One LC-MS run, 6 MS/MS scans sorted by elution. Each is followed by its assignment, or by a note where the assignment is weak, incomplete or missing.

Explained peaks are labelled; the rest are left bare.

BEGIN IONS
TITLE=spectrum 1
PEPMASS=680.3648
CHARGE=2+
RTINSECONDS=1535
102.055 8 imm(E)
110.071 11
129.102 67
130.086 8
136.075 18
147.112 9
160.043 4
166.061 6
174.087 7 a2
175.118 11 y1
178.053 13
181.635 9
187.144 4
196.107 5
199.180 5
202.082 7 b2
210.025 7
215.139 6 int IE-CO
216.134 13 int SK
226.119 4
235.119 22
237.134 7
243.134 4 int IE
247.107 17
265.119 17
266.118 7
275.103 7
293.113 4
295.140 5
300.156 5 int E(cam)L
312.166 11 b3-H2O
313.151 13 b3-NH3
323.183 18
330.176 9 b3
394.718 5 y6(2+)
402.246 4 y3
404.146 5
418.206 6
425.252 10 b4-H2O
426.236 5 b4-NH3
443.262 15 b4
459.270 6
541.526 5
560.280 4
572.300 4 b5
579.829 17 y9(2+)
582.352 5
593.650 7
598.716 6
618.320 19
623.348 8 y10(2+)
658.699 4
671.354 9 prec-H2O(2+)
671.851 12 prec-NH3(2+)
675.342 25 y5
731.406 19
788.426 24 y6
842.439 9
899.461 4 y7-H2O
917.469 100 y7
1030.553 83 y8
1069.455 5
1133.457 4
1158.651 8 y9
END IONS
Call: NSKIEISE(cam)LNR - 65%; alternatively NSKIE(cam)ISELNR - 5%; alternatively none of these - 30%
The site of the modification is ambiguous.

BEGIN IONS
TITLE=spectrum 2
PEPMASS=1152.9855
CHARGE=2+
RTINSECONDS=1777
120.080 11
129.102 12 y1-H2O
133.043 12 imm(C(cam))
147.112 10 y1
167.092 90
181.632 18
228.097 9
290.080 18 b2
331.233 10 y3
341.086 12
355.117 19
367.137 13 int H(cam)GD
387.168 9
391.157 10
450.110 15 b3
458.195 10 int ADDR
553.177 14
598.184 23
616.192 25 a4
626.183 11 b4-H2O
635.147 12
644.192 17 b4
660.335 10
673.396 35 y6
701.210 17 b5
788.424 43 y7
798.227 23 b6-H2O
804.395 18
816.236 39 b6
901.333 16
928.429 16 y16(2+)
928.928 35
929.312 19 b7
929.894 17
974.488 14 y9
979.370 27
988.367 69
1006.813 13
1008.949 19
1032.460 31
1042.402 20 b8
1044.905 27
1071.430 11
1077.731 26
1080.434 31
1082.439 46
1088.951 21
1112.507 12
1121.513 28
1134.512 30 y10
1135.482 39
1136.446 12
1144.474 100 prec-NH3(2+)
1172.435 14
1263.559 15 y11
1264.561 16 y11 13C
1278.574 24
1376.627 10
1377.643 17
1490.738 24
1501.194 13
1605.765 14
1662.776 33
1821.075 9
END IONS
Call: EC(cam)C(cam)H(cam)GDLLEC(cam)ADDRADLAK - 75%; alternatively none of these - 25%

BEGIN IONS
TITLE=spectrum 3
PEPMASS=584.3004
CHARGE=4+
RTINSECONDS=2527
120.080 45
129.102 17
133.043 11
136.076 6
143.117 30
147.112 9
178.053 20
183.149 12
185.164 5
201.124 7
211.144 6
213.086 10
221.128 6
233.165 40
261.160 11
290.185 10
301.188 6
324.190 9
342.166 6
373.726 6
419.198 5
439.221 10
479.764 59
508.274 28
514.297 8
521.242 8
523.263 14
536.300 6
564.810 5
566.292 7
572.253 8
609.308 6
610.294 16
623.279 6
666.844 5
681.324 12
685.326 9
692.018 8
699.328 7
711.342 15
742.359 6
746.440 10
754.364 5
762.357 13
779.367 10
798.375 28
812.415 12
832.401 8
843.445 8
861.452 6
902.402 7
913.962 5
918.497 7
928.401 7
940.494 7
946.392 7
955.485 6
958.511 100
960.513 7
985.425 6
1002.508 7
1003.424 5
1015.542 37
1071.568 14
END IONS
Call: no confident match

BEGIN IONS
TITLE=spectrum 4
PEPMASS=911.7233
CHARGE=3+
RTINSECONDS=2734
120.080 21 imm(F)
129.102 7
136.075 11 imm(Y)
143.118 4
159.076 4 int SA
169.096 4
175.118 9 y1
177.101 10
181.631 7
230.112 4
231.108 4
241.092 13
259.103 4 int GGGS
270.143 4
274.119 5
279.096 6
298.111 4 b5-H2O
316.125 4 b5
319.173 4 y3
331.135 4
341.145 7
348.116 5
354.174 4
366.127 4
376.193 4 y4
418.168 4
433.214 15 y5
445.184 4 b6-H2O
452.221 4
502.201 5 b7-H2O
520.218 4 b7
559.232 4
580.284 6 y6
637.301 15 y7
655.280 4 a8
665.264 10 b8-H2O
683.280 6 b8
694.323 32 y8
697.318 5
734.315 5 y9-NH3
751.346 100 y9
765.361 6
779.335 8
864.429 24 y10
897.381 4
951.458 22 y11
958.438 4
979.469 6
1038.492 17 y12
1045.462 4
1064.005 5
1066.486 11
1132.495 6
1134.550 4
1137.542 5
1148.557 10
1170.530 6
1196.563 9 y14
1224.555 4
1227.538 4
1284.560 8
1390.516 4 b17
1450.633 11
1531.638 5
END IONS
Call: GGGGSFGYSYGGGS(fo)GGGFSASSLGGGFGGGSR - 25%; alternatively GGGGSFGYS(fo)YGGGSGGGFSASSLGGGFGGGSR - 25%; alternatively GGGGSFGYSYGGGSGGGFSAS(fo)SLGGGFGGGSR - 20%; alternatively GGGGSFGYSYGGGSGGGFS(fo)ASSLGGGFGGGSR - 10%; alternatively none of these - 20%
The site of the modification is ambiguous.

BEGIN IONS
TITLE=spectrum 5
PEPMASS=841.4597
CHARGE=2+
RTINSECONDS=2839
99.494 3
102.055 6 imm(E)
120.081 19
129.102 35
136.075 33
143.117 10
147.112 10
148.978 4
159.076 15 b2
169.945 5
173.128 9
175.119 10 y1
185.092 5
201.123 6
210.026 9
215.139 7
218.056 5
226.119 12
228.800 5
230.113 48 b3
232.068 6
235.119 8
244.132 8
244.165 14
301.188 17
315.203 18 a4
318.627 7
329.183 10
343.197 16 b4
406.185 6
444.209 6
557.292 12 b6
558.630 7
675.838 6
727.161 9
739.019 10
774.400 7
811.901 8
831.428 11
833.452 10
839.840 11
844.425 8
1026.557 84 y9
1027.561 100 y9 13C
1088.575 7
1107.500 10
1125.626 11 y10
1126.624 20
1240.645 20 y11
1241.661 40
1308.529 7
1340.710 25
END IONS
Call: TGAIVDVPVGE(cam)ELLGR - 20%; alternatively TGAIVDVPVGEE(cam)LLGR - 20%; alternatively none of these - 60%
The site of the modification is ambiguous.

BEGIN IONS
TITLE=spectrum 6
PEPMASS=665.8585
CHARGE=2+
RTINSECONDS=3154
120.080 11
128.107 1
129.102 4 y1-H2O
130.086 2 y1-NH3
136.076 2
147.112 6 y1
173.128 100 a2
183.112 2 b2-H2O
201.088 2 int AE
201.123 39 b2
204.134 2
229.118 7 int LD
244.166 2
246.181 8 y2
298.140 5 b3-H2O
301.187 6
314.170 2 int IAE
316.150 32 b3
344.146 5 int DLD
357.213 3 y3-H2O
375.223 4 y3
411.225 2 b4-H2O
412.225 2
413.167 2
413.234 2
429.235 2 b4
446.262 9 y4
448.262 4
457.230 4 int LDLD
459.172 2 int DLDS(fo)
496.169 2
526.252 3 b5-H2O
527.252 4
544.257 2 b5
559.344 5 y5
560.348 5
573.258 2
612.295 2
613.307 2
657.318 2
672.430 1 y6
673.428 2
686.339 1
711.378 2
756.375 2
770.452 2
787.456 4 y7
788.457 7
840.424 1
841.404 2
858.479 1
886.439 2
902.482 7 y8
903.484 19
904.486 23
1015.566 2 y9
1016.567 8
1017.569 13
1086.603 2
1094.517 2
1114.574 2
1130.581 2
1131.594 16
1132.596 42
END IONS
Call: SLDLDS(fo)IIAEVK - 90%
Monoisotopic mass: 1329.7028 Da
Intensity explained: 57%

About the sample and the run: The sample derives from Mus musculus. Sample details: material: keratinocytes; genotype: Cre-inducible TurboID-MAP3K1 transgenic. The enzyme used for digestion was trypsin. MS/MS on Orbitrap Eclipse, fragmentation by HCD.